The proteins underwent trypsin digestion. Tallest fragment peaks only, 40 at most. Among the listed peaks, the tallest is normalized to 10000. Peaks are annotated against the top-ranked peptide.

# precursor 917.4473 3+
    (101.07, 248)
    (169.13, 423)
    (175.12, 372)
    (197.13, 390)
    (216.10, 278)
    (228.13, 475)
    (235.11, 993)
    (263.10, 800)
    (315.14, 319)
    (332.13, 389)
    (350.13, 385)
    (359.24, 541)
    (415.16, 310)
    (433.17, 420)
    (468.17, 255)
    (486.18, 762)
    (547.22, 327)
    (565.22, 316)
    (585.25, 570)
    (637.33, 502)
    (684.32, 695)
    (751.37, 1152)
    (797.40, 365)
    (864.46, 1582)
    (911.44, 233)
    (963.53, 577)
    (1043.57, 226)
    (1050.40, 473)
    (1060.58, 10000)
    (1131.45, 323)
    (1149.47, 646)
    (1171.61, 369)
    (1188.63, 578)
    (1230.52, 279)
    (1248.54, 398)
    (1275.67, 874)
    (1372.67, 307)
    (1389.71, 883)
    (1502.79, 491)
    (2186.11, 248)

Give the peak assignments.
175.12 y1 | 359.24 y3 | 637.33 y5 | 751.37 y6 | 864.46 y7 | 963.53 y8 | 1060.58 y9 | 1188.63 y10 | 1275.67 y11 | 1389.71 y12 | 1502.79 y13 | 2186.11 y20 | 263.10 b2 | 350.13 b3 | 565.22 b5 | 1050.40 b10 | 1149.47 b11 | 1248.54 b12 | 1171.61 y10-NH3 | 1372.67 y12-NH3 | 433.17 b4-H2O | 547.22 b5-H2O | 1131.45 b11-H2O | 1230.52 b12-H2O | 235.11 a2 | 911.44 precursor-H2O³⁺ | 169.13 int PV-CO | 197.13 int PV | 216.10 int TN | 228.13 int LN | 486.18 int PN(deam)SAD | 585.25 int PN(deam)SADV | 101.07 Imm-Q

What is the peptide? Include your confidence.
DFSTNPN(deam)SADVVLNSQPVLNYDALR (90%)

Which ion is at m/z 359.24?
Ion: y3. m/z: 359.24. Corresponds to the last 3 residues (ALR), charge 1+.

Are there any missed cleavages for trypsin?
Zero missed sites.

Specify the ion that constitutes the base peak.
The signal at m/z 1060.58 corresponds to y9, namely the last 9 residues (PVLNYDALR), charge 1+.